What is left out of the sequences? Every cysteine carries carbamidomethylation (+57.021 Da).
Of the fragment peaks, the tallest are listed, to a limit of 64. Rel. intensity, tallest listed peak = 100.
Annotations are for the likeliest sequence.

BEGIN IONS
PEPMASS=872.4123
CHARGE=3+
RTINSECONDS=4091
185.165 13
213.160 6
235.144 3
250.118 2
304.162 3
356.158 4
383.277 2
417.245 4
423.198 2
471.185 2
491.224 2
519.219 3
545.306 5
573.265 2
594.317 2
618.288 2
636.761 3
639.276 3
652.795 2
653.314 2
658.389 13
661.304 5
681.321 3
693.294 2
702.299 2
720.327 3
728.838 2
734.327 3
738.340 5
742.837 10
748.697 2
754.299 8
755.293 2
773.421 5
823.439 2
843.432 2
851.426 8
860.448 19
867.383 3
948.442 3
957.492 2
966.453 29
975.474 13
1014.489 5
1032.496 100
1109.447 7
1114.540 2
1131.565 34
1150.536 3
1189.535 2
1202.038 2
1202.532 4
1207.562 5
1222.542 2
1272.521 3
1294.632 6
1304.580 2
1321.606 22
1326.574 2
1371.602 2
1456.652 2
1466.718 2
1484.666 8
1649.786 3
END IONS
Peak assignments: 185.165 = a2 | 213.160 = b2 | 304.162 = y2 | 356.158 = PSGN internal | 417.245 = y3 | 423.198 = HGID internal | 519.219 = PSGNY internal | 545.306 = y4 | 618.288 = PSGNYV internal | 652.795 = b13-NH3(2+) | 658.389 = y5 | 661.304 = b13(2+) | 681.321 = b6 | 720.327 = b7-H2O | 734.327 = b14-NH3(2+) | 738.340 = b7 | 742.837 = b14(2+) | 773.421 = y6 | 851.426 = b8 | 860.448 = y7 | 948.442 = b9-H2O | 966.453 = b9 | 975.474 = y8 | 1014.489 = y9-H2O | 1032.496 = y9 | 1114.540 = y10-NH3 | 1131.565 = y10 | 1150.536 = b11 | 1202.038 = y22(2+) | 1202.532 = y22(2+) M+1 | 1207.562 = b12 | 1294.632 = y11 | 1304.580 = b13-NH3 | 1321.606 = b13 | 1484.666 = b14 | 1649.786 = y15
Possible identities:
1. VISDEHGIDPSGNYVGDSDLQLER: high
Molecular formula: C110H171N31O43
Theoretical neutral mass: 2614.2147 Da
Mass error: +0.1 ppm
Cleavages seen: 17 of 23
From protein: Tubulin beta-3 chain (TUBB3, Q13509)
Position in protein: 23-46
Measured neutral mass: 2614.215 Da
Cleavage: one end was not made by the enzyme
Order taken from the database: V1-I2, S3-H6, P10-S11, E23-R24

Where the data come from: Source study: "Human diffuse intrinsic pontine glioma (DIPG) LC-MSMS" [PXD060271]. The sample originates from Homo sapiens. The sample: material: cells; extract: anti-Flag immunoprecipitation. The enzyme used for digestion was trypsin. These are HCD spectra acquired on Q Exactive HF.